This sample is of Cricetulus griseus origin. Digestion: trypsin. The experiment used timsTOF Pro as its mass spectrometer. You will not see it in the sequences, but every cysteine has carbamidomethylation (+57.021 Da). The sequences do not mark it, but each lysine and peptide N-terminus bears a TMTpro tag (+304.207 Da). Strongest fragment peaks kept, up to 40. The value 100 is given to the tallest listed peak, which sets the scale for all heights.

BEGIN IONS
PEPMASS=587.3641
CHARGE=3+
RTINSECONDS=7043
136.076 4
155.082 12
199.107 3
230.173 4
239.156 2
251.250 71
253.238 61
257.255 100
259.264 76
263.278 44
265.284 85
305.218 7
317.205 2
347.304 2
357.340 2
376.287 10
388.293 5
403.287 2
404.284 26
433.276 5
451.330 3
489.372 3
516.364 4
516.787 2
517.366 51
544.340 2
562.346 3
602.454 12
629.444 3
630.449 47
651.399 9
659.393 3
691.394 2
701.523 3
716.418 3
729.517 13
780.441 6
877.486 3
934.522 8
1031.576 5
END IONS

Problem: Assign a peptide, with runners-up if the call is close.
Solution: VLLVPGPEKEA
Confidence in the match: 99%

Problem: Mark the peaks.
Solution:
y_3 651.399
y_4 780.441
y_5 877.486
y_6 934.522
y_7 1031.576
b_1 404.284
b_2 517.366
b_3 630.449
b_4 729.517
a_1 376.287
a_2 489.372
a_3 602.454
a_4 701.523
internal-EKE 691.394

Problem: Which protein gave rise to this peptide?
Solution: Synaptic vesicle membrane protein VAT-1 homolog (A0A8C2LCW7), residues 396 to 406; number of other genes with the same peptide: 2.